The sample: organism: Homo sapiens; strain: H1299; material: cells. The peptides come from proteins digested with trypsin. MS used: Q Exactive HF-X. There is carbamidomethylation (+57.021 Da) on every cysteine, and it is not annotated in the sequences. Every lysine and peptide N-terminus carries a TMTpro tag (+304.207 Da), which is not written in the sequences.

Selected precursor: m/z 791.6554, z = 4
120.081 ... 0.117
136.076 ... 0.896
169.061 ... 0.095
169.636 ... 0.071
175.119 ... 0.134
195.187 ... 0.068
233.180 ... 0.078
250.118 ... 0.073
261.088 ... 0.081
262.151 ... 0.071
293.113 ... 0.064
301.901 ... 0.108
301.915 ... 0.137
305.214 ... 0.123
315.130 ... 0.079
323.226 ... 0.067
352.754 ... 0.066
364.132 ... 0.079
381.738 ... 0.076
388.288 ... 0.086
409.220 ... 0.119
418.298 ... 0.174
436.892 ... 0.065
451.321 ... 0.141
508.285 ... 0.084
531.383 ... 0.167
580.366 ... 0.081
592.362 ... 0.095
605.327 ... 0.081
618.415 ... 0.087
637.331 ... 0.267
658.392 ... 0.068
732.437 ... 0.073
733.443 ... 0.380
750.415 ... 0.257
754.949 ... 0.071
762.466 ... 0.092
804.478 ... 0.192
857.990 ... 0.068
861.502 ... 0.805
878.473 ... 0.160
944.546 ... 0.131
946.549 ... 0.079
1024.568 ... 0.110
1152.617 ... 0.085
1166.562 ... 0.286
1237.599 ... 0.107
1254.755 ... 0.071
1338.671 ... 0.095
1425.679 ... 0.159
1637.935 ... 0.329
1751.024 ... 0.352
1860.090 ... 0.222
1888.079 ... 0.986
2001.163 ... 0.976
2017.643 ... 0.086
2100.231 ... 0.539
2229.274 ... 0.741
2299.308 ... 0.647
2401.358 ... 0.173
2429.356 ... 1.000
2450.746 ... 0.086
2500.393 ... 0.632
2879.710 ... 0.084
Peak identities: 175.119 y1 +R, 262.151 y2 +S, 409.220 y3 +F, 508.285 y4 +V, 637.331 y5 +E, 750.415 y6 +L, 878.473 y7 +Q, 1166.562 y9 +CQ, 1237.599 y10 +A, 1425.679 y12 +ST, 418.298 b1 +L, 531.383 b2 +I, 618.415 b3 +S, 733.443 b4 +D, 804.478 b5 +A, 861.502 b6 +G, 1024.568 b7 +Y, 1152.617 b8 +Q, 315.130 int(QGE), 120.081 Imm-F, 136.076 Imm-Y, 305.214 tag ion
Best match: LISDAGYQGEITSVSTACQQLEVFSR
Posterior probability: 99%
Theoretical neutral mass: 3162.5828 Da; Precursor error: +3.1 ppm; Backbone bonds with an ion: 18 of 25; Observed mass: 3162.592 Da; Order not shown by the fragments: G9-V14, S15-T16, C18-Q19